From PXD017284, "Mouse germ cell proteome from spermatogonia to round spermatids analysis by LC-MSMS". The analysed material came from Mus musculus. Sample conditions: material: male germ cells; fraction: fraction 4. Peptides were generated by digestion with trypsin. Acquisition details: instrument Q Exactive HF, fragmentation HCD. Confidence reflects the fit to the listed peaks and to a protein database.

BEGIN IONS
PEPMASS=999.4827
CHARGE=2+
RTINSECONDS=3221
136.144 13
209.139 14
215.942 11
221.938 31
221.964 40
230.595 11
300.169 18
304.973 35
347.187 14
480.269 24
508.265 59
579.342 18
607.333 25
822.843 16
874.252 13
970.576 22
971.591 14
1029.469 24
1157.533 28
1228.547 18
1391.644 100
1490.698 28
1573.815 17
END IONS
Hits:
- LWAHVYAGAPVSSPEYTK with a sodium ion in place of a proton (+21.982 Da) (unlocalised) (uncertain, 40%)
Assignments: 300.169 (b2), 480.269 (a4), 508.265 (b4), 607.333 (b5), 1029.469 (y9), 1157.533 (y11), 1391.644 (y13), 1490.698 (y14)